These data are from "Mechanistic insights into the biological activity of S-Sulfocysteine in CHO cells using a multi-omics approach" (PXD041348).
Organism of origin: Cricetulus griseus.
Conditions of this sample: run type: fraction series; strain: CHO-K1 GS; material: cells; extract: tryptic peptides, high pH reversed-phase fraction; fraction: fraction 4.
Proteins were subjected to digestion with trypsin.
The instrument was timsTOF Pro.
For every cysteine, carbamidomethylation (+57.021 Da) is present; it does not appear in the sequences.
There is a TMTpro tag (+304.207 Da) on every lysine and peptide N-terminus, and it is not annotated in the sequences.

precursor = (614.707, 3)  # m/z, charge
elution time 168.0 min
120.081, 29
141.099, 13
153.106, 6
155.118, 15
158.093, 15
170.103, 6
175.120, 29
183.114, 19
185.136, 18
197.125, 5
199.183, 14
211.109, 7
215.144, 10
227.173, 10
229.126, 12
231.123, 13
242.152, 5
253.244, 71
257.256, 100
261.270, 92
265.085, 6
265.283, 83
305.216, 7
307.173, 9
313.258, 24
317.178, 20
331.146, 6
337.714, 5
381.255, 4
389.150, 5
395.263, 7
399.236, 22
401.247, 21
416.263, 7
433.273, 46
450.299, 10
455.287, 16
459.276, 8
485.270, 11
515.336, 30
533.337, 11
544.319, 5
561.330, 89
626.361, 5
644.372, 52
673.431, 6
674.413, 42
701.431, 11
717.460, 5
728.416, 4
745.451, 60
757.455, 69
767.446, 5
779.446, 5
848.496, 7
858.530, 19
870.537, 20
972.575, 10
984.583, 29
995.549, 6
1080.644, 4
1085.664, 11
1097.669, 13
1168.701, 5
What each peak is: 175.120 y1 +R, 416.263 y3 +LQ, 515.336 y4 +V, 644.372 y5 +E, 757.455 y6 +L, 870.537 y7 +L, 984.583 y8 +N, 1097.669 y9 +L, 1168.701 y10 +A, 433.273 b1 +Q, 561.330 b2 +Q, 674.413 b3 +L, 745.451 b4 +A, 858.530 b5 +L, 972.575 b6 +N, 1085.664 b7 +L, 158.093 y1-NH3, 399.236 y3-NH3, 626.361 y5-H2O, 1080.644 y9-NH3, 728.416 b4-NH3, 533.337 a2, 717.460 a4, 227.173 internal LL, 242.152 internal QL, 455.287 internal LLEV, 305.216 intact tag
Best hit: QQLALNLLEVLQR
Confidence: 99%
Formula: C76[13C]7H145N21[15N]2O23 | Bond coverage: 11 of 12 | Source protein: Focadhesin (Focad, A0A8C2MMF3) | Species: Cricetulus griseus | Precursor neutral mass: 1841.099 Da | Order taken from the database: L11-Q12